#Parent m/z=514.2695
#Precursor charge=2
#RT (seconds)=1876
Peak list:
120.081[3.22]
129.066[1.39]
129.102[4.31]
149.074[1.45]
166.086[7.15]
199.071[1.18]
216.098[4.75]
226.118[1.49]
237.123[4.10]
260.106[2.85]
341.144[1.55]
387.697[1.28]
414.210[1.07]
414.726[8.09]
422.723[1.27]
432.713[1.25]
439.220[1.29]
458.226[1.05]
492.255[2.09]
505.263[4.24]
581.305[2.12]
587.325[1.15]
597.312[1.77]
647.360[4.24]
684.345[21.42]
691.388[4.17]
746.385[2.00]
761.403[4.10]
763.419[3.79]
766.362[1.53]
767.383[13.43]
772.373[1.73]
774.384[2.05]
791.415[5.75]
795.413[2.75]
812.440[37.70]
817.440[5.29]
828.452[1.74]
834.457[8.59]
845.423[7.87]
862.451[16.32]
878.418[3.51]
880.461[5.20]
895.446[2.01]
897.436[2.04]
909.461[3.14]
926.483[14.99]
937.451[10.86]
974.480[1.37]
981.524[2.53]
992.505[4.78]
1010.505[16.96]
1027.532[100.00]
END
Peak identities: 166.086 [y1 +F]; 237.123 [y2 +A]; 597.312 [y5 +RGF]; 684.345 [y6 +S]; 812.440 [y7 +K]; 926.483 [y8 +N]; 216.098 [b2 +TN]; 587.325 [b5 +KSR]; 791.415 [b7 +GF]; 862.451 [b8 +A]; 795.413 [y7-NH3]; 909.461 [y8-NH3]; 199.071 [b2-NH3]; 774.384 [b7-NH3]; 387.697 [b7-NH3++]; 845.423 [b8-NH3]; 422.723 [b8-H2O++]; 763.419 [a7]; 834.457 [a8]; 505.263 [parent-H2O++]; 1027.532 [parent]; 120.081 [imm F]
Candidate: TNKSRGFAF
Probability correct: 99%
Also possible: none
Mods: none; Formula: C46H70N14O13; Precursor mass error: -0.2 ppm; Share of listed intensity explained: 68%; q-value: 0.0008; Observed mass: 1026.524 Da

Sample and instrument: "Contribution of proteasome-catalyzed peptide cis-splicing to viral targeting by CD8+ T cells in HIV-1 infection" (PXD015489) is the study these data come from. Origin (species): Homo sapiens. Recorded for this sample: strain: C8166; material: T cell line cells; treatment: HIV-1 IIIB infection; extract: HLA class I-bound peptides (W6/32 immunoprecipitation). The peptides went into the measurement without being digested by a protease. Instrument of acquisition: Orbitrap Fusion Lumos.